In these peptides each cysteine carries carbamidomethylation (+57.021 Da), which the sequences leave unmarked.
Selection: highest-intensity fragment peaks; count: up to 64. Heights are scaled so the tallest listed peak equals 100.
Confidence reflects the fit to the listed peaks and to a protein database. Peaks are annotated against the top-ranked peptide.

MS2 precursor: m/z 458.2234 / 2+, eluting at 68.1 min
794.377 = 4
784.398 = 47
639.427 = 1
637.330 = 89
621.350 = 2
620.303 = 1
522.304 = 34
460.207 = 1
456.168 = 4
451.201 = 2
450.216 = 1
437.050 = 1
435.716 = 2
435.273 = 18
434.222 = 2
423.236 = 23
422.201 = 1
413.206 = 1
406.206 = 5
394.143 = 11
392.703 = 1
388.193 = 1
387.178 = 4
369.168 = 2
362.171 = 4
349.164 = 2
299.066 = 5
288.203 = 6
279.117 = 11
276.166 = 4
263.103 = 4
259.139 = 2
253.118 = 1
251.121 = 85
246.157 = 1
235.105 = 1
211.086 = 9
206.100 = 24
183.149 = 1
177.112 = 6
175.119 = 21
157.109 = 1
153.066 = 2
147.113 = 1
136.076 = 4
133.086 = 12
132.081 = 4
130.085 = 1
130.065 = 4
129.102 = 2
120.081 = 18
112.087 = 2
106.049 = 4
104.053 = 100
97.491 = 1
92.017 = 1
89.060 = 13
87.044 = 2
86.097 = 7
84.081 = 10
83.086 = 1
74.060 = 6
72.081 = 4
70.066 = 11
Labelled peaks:
- y(1) +R, 175.12
- y(2) +T, 276.17
- y(3) +F, 423.24
- y(4) +V, 522.30
- y(5) +D, 637.33
- y(6) +F, 784.40
- y(6)^2+, 392.70
- b(2) +MF, 279.12
- b(3) +D, 394.14
- y(1)-18, 157.11
- y(2)-17, 259.14
- y(3)-17, 406.21
- y(5)-17, 620.30
- a(2), 251.12
- internal-FD, 263.10
- internal-FDV, 362.17
- immonium V, 72.08
- immonium T, 74.06
- immonium M, 104.05
- immonium R-17, 112.09
- immonium F, 120.08
Top hit: MFDVFTR, probability 99%
PTMs: none | Explained intensity: 72% | Source protein: C-phycocyanin beta subunit (cpcB, Q54714) | Organism: Synechocystis sp. | Residues whose order the peaks leave open: none

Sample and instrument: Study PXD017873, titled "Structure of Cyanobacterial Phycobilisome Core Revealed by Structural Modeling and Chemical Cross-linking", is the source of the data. The sample was sourced from Synechocystis sp. PCC 6803 substr. GT-S. Conditions of this sample: treatment: BS3 chemical cross-linking. Digestion: trypsin. MS used: Q Exactive HF.